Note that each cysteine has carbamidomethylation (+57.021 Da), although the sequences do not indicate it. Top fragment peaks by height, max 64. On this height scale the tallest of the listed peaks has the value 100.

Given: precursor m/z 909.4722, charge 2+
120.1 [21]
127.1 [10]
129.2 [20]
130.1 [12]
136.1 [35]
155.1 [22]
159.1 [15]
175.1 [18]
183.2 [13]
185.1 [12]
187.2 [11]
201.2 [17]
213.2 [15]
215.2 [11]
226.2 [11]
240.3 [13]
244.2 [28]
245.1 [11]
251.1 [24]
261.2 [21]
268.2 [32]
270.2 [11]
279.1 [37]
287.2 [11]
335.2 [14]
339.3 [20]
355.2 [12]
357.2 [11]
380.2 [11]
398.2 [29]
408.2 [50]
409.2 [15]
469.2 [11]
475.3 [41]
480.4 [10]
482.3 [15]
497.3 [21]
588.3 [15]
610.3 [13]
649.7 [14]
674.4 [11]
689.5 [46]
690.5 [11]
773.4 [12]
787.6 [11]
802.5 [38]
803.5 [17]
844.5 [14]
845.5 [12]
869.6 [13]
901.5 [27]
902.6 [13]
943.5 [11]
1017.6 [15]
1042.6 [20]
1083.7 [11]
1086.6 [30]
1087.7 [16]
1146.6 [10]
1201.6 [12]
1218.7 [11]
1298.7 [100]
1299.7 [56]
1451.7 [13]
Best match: GPLVSFAETEIGMEIPK (confidence 0.90)
Modifications: none
Elemental formula: C82H132N18O26S
Theoretical neutral mass: 1816.9281 Da
Precursor error: +1.0 ppm
Share of listed intensity explained: 21%
Backbone bonds with an ion: 10 of 16
Neutral mass: 1816.930 Da
Marked peaks:
120.1 → immonium F
127.1 → a2
129.2 → y1-H2O
155.1 → b2
226.2 → y2-H2O
240.3 → a3
244.2 → y2
268.2 → b3
339.3 → a4 or y3-H2O
357.2 → y3
469.2 → y4-NH3
674.4 → y6
787.6 → y7
1017.6 → y9
1146.6 → y10
1201.6 → b12
1451.7 → y13

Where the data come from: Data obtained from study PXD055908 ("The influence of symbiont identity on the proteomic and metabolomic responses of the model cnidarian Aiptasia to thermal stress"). The analysed material came from Exaiptasia diaphana. The sample: material: host tissue fraction (symbionts removed). Peptides were generated by digestion with trypsin. Measured on Orbitrap Fusion Lumos (HCD). Fragments were measured at unit resolution, so match them within 0.5 m/z.